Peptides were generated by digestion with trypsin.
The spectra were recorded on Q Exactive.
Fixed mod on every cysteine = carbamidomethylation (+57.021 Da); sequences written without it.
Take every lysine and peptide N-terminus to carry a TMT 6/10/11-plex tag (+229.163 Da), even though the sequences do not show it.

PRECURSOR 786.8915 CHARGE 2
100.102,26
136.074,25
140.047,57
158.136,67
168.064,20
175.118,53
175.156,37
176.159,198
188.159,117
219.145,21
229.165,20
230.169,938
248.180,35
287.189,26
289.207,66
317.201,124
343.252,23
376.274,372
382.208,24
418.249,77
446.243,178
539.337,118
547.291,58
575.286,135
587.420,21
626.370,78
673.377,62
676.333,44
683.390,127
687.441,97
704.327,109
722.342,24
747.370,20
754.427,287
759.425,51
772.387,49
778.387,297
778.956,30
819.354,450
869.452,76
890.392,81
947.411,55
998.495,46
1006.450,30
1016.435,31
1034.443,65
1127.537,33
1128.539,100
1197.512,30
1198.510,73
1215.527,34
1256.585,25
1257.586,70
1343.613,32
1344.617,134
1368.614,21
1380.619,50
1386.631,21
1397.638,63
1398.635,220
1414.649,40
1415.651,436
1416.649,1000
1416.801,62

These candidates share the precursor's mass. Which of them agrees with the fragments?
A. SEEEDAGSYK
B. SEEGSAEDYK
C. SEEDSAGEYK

A, namely SEEEDAGSYK. Matched fragment ions of the b and y series: 18 for A, 10 for B and 10 for C.

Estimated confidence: confident
Matched peaks:
376.274  y1
539.337  y2
626.370  y3
683.390  y4
754.427  y5
869.452  y6
998.495  y7
1127.537  y8
1256.585  y9
317.201  b1
446.243  b2
575.286  b3
704.327  b4
819.354  b5
890.392  b6
947.411  b7
1034.443  b8
1197.512  b9
1016.435  b8-H2O
289.207  a1
418.249  a2
547.291  a3
676.333  a4
1006.450  a8
136.074  imm. Y
230.169  cleaved tag